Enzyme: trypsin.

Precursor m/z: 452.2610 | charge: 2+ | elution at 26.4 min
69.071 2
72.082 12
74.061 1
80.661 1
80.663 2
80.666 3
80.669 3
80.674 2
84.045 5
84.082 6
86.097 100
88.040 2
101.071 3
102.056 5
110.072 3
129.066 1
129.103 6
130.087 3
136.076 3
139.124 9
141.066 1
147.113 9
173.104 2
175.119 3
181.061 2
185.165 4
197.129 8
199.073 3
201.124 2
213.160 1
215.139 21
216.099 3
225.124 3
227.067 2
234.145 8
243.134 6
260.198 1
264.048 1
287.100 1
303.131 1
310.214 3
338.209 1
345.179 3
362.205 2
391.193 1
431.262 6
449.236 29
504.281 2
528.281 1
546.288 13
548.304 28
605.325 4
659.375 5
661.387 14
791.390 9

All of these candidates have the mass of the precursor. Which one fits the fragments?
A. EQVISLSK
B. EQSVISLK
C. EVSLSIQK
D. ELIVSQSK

Best fit: D

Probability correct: 99%
Fragment annotation: 147.113 is y1, 234.145 is y2, 362.205 is y3, 449.236 is y4, 225.124 is y4^2+, 548.304 is y5, 661.387 is y6, 243.134 is b2, 129.103 is y1-H2O, 130.087 is y1-NH3, 345.179 is y3-NH3, 338.209 is b3-H2O, 102.056 is a1, 215.139 is a2, 185.165 is internal-IV-CO, 213.160 is internal-IV, 216.099 is internal-SQ, 303.131 is internal-SQS, 72.082 is V immonium, 84.045 is E-H2O immonium, 84.082 is K-NH3 immonium, 86.097 is L/I immonium, 101.071 is Q immonium